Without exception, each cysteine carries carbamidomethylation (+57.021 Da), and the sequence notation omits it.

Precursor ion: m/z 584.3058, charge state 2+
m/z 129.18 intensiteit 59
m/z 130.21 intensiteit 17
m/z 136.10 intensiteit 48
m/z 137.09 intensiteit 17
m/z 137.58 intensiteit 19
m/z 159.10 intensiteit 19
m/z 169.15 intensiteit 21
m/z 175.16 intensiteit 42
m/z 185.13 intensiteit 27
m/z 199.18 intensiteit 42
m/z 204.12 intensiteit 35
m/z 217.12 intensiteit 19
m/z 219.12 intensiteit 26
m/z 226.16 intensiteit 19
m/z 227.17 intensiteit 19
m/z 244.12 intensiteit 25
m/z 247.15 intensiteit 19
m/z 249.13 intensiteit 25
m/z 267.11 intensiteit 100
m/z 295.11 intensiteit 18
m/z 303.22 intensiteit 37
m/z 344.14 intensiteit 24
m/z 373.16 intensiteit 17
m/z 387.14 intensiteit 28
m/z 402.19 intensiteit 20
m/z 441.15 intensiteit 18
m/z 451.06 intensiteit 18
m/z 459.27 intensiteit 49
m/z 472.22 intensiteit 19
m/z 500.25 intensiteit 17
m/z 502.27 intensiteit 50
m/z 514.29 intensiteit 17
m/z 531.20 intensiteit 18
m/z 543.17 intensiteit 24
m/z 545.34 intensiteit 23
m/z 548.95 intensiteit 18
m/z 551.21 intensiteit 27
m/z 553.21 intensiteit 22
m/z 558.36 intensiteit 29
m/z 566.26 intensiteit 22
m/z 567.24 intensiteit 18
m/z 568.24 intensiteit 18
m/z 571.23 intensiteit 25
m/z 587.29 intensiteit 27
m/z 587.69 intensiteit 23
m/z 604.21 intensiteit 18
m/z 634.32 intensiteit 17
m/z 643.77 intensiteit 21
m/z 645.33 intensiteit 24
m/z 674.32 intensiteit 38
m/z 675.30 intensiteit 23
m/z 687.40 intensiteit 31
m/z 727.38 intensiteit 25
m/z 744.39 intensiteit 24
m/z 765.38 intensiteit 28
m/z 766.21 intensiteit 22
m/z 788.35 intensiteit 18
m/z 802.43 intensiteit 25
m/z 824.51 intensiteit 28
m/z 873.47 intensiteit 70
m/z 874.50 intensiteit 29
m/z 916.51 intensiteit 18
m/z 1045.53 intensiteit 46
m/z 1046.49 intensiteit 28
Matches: {"FFADEVGVVGK": 0.99}
Mods: none; Precursor mass error: -0.1 ppm; Share of listed intensity explained: 29%; Backbone bonds with an ion: 8 of 10; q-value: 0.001; Order not fixed by the main ion series: G10-K11
Fragment matches:
267.11 → a2
873.47 → y9
129.18 → y1-H2O
459.27 → y5
303.22 → y3
204.12 → y2
687.40 → y7
558.36 → y6
874.50 → y9 iso1
802.43 → y8
402.19 → y4
295.11 → b2

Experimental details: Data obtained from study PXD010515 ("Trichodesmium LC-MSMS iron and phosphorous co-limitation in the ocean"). Species sampled: Trichodesmium erythraeum IMS101. Enzyme used for proteolysis: trypsin. Acquisition was done on Orbitrap Fusion. Fragment tolerance: 0.5 m/z.